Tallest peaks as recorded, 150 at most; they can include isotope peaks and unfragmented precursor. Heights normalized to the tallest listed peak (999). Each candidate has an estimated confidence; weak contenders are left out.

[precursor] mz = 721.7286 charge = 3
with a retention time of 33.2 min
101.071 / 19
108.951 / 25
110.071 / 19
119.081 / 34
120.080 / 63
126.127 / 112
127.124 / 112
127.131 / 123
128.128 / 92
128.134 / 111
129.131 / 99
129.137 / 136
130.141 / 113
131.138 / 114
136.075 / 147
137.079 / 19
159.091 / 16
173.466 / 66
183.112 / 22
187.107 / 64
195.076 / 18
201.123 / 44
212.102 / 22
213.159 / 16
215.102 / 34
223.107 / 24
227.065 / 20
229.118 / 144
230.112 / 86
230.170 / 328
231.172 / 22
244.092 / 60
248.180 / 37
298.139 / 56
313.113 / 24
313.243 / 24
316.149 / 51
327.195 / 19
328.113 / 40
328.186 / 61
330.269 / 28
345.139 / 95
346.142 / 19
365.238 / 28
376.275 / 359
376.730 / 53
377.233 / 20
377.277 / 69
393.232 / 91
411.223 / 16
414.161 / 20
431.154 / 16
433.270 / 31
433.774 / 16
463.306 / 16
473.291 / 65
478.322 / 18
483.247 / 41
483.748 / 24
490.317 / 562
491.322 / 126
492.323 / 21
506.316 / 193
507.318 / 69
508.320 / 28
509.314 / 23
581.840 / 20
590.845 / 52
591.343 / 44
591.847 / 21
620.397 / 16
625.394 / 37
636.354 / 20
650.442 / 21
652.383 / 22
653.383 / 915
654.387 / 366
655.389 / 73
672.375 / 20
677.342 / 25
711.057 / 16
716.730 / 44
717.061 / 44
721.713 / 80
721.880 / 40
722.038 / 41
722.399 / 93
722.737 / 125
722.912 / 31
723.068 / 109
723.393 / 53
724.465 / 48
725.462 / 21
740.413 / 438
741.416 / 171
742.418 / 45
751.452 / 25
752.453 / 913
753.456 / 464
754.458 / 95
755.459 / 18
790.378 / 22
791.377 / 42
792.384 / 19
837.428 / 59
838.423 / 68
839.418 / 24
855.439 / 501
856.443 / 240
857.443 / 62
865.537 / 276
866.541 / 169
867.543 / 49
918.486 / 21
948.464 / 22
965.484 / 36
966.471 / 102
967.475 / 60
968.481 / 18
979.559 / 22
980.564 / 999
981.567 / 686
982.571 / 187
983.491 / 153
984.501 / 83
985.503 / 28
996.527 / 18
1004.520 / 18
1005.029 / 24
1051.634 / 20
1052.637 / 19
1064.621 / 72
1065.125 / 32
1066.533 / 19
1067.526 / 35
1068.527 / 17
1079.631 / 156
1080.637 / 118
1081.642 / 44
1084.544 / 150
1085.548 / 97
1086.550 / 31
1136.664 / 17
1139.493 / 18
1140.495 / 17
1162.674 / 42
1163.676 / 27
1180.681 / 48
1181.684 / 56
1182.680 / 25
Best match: (+229.16)-YLFVIDVTQDSYNK(+229.16)
Match probability: 0.99
Modified residues: a TMT 6/10/11-plex tag on the N-terminus and a TMT 6/10/11-plex tag on K14 | Calculated mass: 2162.1665 Da | Error: -1.2 ppm | Share of listed intensity explained: 87% | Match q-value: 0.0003 | Taxon: Chaetomium thermophilum | Stretches of unproven order: none
Peaks accounted for:
y1 376.275
y2 490.317
y3(2+) 327.195
y4 740.413
y5 855.439
y6 983.491
y7 1084.544
b1 393.232
b2 506.316
b3 653.383
b4 752.453
b5 865.537
b6 980.564
b7 1079.631
b8 1180.681
y2-17 473.291
y3-17 636.354
y4-18 722.399
y4-17 723.393
y5-18 837.428
y6-18 965.484
y6-17 966.471
y6-18(2+) 483.247
y7-18 1066.533
y7-17 1067.526
b8-18 1162.674
a1 365.238
a2 478.322
a3 625.394
a7 1051.634
int. VT-18 183.112
int. DV-28 187.107
int. VT 201.123
int. TQ-18 212.102
int. VI 213.159
int. DV 215.102
int. ID 229.118
int. TQ 230.112
int. QD 244.092
int. DVT-18 298.139
int. DVT 316.149
int. VID 328.186
int. TQD 345.139
imm(Q) 101.071
imm(F) 120.080
imm(Y) 136.075
whole tag 230.170
reporter 126.127
reporter 127.124
reporter 127.131
reporter 128.128
reporter 128.134
reporter 129.131
reporter 129.137
reporter 130.141
reporter 131.138
imm(Y) iso1 137.079
whole tag iso1 231.172
int. TQD iso1 346.142
y1 iso1 377.277
y6-18(2+) iso1 483.748
y2 iso1 491.322
y2 iso2 492.323
b2 iso1 507.318
b2 iso2 508.320
b3 iso1 654.387
b3 iso2 655.389
y4 iso1 741.416
y4 iso2 742.418
b4 iso1 753.456
b4 iso2 754.458
b4 iso3 755.459
y5 iso1 856.443
y5 iso2 857.443
b5 iso1 866.541
b5 iso2 867.543
y6-17 iso1 967.475
y6-17 iso2 968.481
b6 iso1 981.567
b6 iso2 982.571
y6 iso1 984.501
y6 iso2 985.503
a7 iso1 1052.637
y7-17 iso1 1068.527
b7 iso1 1080.637
b7 iso2 1081.642
y7 iso1 1085.548
y7 iso2 1086.550
b8-18 iso1 1163.676
b8 iso1 1181.684
b8 iso2 1182.680

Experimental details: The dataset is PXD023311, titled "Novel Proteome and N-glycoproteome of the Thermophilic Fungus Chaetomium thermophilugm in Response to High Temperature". Organism(s): Thermochaetoides thermophila. Experimental condition: strain: CGMCC 3.17990; material: mycelium; medium: CCM medium; time: 3 days growth; temperature: 30, 50 and 55 °C mixed in one TMT set; fraction: 11. Proteolytic enzyme: trypsin. Acquisition: HCD on Q Exactive Plus.